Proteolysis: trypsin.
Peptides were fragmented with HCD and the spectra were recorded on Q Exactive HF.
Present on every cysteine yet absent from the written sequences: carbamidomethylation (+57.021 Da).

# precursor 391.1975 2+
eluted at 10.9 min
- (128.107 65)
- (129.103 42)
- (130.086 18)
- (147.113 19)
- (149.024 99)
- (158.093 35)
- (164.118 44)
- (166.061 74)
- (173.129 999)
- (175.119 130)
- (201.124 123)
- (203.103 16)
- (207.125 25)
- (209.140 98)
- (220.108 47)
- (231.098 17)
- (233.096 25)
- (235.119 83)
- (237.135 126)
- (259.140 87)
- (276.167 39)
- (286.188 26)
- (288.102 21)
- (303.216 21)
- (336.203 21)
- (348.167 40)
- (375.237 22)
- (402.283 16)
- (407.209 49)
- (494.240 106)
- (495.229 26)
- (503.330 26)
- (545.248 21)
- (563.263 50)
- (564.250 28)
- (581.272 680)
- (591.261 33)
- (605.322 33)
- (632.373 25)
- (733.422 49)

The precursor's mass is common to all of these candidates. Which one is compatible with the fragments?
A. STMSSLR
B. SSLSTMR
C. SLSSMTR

SLSSMTR, listed as C. Matched b and y ions per candidate: 2 for A, 3 for B and 6 for C.

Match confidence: confident
Assignments:
158.093: y1-NH3
173.129: a2
175.119: y1
201.124: b2
233.096: int(MT)
259.140: y2-NH3
276.167: y2
407.209: y3
494.240: y4
563.263: y5-H2O
564.250: y5-NH3
581.272: y5